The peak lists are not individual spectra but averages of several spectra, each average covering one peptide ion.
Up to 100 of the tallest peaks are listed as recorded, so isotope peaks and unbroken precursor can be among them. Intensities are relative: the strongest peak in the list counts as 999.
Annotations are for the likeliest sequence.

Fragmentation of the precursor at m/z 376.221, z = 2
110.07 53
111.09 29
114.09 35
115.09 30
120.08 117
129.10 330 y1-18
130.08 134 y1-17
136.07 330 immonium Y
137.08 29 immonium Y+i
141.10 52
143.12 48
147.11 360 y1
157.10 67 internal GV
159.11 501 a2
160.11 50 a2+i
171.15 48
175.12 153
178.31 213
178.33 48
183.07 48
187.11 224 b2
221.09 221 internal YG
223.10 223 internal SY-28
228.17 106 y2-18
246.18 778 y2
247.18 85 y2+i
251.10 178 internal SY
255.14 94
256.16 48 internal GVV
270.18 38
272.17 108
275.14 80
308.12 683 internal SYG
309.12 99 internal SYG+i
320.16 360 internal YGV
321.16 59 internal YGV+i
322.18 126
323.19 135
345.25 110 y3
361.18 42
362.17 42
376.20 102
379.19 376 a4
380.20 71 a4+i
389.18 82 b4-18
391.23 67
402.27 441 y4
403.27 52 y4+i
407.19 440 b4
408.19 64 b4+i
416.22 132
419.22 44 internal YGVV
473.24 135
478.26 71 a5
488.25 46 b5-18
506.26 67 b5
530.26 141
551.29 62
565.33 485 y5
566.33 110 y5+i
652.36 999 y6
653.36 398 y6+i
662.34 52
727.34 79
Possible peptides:
1) VSYGVVK | firm, 99%
Modifications: none | Calculated mass: 750.4276 Da | Intensity explained: 79% | Backbone bonds with an ion: 6 of 6 | Protein match: Fructose-bisphosphate aldolase class 2 (fbaA, P0AB71) | Protein's organism: Escherichia coli | Residues the ladder does not order: none

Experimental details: The sample under study is from Escherichia coli. Ions fragmented via HCD.